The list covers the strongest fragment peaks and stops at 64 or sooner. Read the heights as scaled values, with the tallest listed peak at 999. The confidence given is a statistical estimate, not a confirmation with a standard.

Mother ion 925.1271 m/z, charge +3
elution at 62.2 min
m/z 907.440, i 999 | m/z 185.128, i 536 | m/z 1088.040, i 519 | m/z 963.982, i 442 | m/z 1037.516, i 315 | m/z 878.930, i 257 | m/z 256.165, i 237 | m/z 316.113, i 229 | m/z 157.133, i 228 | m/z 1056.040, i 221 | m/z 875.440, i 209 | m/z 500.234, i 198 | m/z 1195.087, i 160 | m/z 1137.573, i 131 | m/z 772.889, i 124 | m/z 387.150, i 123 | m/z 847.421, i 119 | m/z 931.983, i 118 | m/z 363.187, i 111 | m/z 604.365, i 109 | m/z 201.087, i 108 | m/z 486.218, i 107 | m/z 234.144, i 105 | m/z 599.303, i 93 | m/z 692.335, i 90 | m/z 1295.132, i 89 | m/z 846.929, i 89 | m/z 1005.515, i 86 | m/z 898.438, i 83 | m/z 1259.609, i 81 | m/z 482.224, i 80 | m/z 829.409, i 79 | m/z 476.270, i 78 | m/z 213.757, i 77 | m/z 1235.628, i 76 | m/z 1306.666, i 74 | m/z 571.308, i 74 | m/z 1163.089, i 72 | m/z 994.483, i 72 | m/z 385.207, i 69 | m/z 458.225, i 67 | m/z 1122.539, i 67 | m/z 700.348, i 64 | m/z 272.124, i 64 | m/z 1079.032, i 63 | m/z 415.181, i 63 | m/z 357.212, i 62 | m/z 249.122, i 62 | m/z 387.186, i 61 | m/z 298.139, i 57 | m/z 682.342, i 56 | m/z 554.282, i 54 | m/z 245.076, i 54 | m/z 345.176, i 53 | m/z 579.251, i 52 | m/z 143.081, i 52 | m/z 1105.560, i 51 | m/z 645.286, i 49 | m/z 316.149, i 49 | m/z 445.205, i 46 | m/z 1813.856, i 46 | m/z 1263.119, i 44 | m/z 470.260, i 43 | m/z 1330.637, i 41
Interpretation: LAAEDVTFIGPDTHAIQAM(+15.99)GDKIESK (prob. 99%)
Elemental formula: C120H193N31O42S
Mass error: -1.6 ppm
Matched intensity: 91%
Cleavages seen: 18 of 25
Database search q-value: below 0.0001
Source protein: Propionyl-CoA carboxylase alpha chain, mitochondrial (Pcca, Q91ZA3)
Location: 152-177
Residues whose order the peaks leave open: L1-A2, P11-D12, T13-H14, A18-D21, S25-K26
Annotation: y2 (234.144) | y3 (363.187) | y4 (476.270) | y5 (604.365) | y9 (994.483) | y10 (1122.539) | y11 (1235.628) | y12 (1306.666) | y14++ (772.889) | y16++ (878.930) | y17 (1813.856) | y17++ (907.440) | y18++ (963.982) | y19++ (1037.516) | y20++ (1088.040) | y21++ (1137.573) | y22++ (1195.087) | y23++ (1259.609) | y24++ (1295.132) | b2 (185.128) | b3 (256.165) | b4 (385.207) | b5 (500.234) | b6 (599.303) | b7 (700.348) | b8 (847.421) | y3-H2O (345.176) | y16-CH4SO++ (846.929) | y17-CH4SO++ (875.440) | y17-H2O++ (898.438) | y18-CH4SO++ (931.983) | y19-CH4SO++ (1005.515) | y20-CH4SO++ (1056.040) | y20-H2O++ (1079.032) | y22-CH4SO++ (1163.089) | y24-CH4SO++ (1263.119) | b5-H2O (482.224) | b7-H2O (682.342) | b8-H2O (829.409) | a2 (157.133) | a4 (357.212) | a6 (571.308) | internal AA (143.081) | internal AE (201.087) | internal ED (245.076) | internal TF (249.122) | internal AAE (272.124) | internal DVT-H2O (298.139) | internal AED (316.113) | internal DVT (316.149) | internal AAED (387.150) | internal AEDV (415.181)

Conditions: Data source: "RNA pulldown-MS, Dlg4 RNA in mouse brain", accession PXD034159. Species: Mus musculus. Peptides were produced with trypsin as the protease. MS/MS acquired on Q Exactive HF.